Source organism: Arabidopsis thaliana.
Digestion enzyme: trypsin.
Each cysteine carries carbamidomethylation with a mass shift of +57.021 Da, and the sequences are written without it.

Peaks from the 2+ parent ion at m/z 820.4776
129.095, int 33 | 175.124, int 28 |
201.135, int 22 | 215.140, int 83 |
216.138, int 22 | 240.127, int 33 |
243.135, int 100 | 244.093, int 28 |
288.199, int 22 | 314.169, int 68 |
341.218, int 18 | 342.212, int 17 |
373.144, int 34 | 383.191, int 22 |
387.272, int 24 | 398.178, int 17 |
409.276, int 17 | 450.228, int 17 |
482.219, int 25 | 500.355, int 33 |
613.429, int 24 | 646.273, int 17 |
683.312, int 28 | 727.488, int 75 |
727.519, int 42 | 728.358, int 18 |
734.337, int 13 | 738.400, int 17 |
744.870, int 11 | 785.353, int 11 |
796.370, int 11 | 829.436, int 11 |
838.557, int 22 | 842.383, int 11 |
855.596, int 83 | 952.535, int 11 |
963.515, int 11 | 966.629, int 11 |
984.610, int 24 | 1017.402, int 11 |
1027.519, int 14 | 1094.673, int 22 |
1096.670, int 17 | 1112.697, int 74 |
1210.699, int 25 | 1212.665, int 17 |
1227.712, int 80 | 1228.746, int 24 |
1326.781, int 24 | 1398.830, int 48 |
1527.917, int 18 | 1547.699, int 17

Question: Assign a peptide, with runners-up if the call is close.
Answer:
  IEAVDQEKNLLVLR | almost certain, 99%

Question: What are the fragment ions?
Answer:
| m/z | ion |
|---|---|
| 215.140 | a(2)+ |
| 243.135 | b(2)+ |
| 244.093 | internal-DQ |
| 288.199 | y(2)+ |
| 314.169 | b(3)+ |
| 341.218 | internal-NLL |
| 387.272 | y(3)+ |
| 500.355 | y(4)+ |
| 613.429 | y(5)+ |
| 727.488 | y(6)+ |
| 785.353 | b(7)+ |
| 838.557 | y(7)-NH3+ |
| 984.610 | y(8)+ |
| 1027.519 | b(9)+ |
| 1094.673 | y(9)-H2O+ |
| 1112.697 | y(9)+ |
| 1210.699 | y(10)-NH3+ |
| 1227.712 | y(10)+ |
| 1326.781 | y(11)+ |